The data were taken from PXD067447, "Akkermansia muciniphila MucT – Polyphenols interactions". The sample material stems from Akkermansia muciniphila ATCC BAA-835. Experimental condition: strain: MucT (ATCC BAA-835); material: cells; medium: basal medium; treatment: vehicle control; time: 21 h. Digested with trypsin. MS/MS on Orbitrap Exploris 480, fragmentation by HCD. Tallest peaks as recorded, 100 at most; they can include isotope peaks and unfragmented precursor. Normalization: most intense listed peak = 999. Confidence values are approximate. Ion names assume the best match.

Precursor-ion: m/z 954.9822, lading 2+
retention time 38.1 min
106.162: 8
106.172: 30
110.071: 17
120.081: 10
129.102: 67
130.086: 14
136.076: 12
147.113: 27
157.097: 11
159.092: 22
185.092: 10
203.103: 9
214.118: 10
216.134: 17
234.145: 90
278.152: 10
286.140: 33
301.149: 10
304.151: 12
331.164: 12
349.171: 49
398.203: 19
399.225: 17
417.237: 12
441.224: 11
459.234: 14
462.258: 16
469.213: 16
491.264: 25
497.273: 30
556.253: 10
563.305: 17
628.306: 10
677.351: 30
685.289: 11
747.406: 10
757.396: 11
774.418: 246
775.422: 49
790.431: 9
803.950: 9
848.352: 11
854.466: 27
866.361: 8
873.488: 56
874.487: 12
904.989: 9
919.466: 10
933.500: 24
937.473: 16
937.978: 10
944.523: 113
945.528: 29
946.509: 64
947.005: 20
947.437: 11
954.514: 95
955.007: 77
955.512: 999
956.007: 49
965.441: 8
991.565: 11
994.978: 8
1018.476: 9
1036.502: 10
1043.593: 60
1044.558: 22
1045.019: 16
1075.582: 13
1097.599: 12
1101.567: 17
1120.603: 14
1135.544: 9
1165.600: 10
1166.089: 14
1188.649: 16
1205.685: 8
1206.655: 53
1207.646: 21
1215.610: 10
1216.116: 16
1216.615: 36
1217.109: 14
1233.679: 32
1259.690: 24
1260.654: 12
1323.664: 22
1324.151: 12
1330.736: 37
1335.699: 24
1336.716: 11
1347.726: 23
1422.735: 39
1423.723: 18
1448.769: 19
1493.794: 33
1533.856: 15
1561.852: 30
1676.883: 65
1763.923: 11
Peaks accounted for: a2 (129.10), y1-NH3 (130.09), imm(Y) (136.08), y1 (147.11), b2 (157.10), imm(W) (159.09), internal PS (185.09), b3 (214.12), y2 (278.15), b4 (301.15), internal PSVN (398.20), y4 (491.26), internal PSVNV (497.27), b6-H2O (556.25), b7-H2O (685.29), y7-NH3 (757.40), y7 (774.42), y7 M+1 (775.42), b8-H2O (848.35), b8 (866.36), y8 (873.49), y8 M+1 (874.49), y9 (944.52), y9 M+1 (945.53), b9 (965.44), y10 (1043.59), b11 (1135.54), y11-H2O (1188.65), y11 (1206.66), y12 (1335.70), y13 (1422.74)
Candidates:
  GVGSWSEYVAVPSVNVMK (0.99)
Theoretical neutral mass: 1907.9451 Da
Precursor mass error: +2.5 ppm
Protein: enoyl-[acyl-carrier-protein] reductase (Amuc_1190, B2URD0)
Protein's organism: Akkermansia muciniphila
Order taken from the database: G1-V2, P12-V14, N15-V16
Probably mixed in: TTTLYAALREINTIDSK [z=2] - b2 (203.10), y2 (234.15), b3 (304.15), y3 (349.17), b4 (417.24), y4 (462.26), y5 (563.31), y6 (677.35), y7 (790.43), b10 (1120.60), b11 (1233.68), y11 (1259.69), y12 (1330.74), b12 (1347.73), b13 (1448.77), y13 (1493.79), b14 (1561.85), b15 (1676.88), b16 (1763.92)